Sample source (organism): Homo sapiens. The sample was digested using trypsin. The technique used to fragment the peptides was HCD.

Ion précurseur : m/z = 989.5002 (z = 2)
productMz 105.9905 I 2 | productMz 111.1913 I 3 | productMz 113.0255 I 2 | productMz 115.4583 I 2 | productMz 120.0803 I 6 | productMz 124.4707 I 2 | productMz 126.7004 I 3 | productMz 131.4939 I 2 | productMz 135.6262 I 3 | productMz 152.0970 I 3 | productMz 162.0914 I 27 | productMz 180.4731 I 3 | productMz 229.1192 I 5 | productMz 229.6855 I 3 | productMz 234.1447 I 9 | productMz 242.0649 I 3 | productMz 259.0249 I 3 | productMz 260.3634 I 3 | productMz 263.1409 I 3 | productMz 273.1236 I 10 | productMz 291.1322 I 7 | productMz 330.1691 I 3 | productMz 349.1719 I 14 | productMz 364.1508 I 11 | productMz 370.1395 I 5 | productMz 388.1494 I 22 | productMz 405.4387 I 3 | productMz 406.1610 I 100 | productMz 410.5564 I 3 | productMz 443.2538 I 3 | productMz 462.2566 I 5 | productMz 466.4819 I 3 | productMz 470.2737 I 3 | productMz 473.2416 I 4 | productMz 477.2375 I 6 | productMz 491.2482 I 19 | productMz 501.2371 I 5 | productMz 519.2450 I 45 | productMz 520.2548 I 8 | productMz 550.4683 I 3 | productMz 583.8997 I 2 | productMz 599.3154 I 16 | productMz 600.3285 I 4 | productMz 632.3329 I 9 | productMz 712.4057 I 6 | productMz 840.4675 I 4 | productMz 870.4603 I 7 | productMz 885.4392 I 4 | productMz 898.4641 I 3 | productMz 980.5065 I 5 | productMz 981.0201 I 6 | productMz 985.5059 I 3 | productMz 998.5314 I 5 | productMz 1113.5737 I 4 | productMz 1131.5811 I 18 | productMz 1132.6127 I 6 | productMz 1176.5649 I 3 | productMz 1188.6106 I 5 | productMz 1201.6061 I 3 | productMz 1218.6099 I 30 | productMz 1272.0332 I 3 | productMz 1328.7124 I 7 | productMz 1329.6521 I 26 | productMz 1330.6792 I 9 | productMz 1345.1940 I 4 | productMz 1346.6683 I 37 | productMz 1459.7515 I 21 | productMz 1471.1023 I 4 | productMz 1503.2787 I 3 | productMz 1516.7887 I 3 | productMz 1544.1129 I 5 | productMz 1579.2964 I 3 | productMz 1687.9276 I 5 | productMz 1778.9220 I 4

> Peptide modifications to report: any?
The answer is yes: acetylation on the N-terminus.

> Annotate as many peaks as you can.
234.1447 y2+ | 349.1719 y3+ | 462.2566 y4+ | 599.3154 y5+ | 712.4057 y6+ | 1131.5811 y10+ | 1218.6099 y11+ | 1346.6683 y12+ | 1459.7515 y13+ | 291.1322 b2+ | 406.1610 b3+ | 519.2450 b4+ | 632.3329 b5+ | 1113.5737 y10-H2O+ | 1329.6521 y12-NH3+ | 273.1236 b2-H2O+ | 388.1494 b3-H2O+ | 501.2371 b4-H2O+ | 162.0914 a1+ | 263.1409 a2+ | 491.2482 a4+ | 229.1192 int. DL | 443.2538 int. TDLI | 120.0803 imm(F)

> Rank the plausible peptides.
(ac)-FTDLIQSGSFQLHLDSK, probability 99%

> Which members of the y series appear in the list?
y2, y3, y4, y5, y6, y10, y11, y12 and y13.

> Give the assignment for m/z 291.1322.
At m/z 291.1322 the ion is b2+, which denotes the first 2 residues (FT), charge 1+.

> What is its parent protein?
Thyroglobulin (TG, P01266), residues 1399 to 1415.

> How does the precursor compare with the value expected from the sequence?
The calculated m/z equals 989.4995; accordingly, the error equals +0.8 ppm.